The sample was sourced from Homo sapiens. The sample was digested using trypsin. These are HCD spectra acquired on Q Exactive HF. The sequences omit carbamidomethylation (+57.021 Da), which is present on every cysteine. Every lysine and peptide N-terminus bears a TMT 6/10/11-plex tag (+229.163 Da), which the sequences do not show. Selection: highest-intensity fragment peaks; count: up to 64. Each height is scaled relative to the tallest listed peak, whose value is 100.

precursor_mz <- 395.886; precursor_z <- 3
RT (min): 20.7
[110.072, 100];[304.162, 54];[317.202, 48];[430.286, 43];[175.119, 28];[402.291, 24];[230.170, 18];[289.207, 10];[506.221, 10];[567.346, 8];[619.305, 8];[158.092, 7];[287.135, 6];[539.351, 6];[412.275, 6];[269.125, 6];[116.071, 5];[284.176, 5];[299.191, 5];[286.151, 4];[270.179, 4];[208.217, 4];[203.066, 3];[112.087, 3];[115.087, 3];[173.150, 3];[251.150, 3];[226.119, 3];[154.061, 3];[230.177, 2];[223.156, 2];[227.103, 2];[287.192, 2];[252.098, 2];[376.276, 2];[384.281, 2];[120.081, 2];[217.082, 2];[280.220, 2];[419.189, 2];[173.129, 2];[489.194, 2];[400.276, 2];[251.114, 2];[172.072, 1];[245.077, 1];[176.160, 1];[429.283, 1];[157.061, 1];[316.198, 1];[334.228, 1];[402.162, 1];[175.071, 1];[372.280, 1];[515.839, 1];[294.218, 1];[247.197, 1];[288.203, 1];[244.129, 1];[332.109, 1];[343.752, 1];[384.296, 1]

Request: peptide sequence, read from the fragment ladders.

For the precursor at m/z 395.886 in charge state 3+, the neutral mass is 1184.636 Da.

y series | from C-terminus | start H2O + H+ (19.018):
y1 175.119: +156.101 = R
y2 304.162: +129.043 = E
y3 419.189: +115.027 = D
y4 506.221: +87.032 = S
y5 619.305: +113.084 = L/I
The gap from the last y ion to the whole peptide (MH+) is 566.34, which corresponds to a stretch that the mass alone does not identify

The b series is read from the N-terminus and starts from a proton (1.007):
b1 317.202: +316.195 = S with the terminal +229.16
b2 430.286: +113.084 = L/I
b3 567.346: +137.060 = H

Spectrum assigned to SIHLSDER (calc. 1184.635 Da). Caveat: nothing in these steps tells L from I.

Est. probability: 0.99
Peak assignments:
175.119	y1
304.162	y2
419.189	y3
506.221	y4
619.305	y5
317.202	b1
430.286	b2
567.346	b3
284.176	b3^2
158.092	y1-NH3
286.151	y2-H2O
287.135	y2-NH3
402.162	y3-NH3
489.194	y4-NH3
412.275	b2-H2O
289.207	a1
402.291	a2
539.351	a3
175.071	int. SD-CO
203.066	int. SD
217.082	int. DE-CO
223.156	int. IH-CO
245.077	int. DE
251.150	int. IH
332.109	int. SDE
110.072	imm. H
112.087	imm. R-NH3
230.170	cleaved tag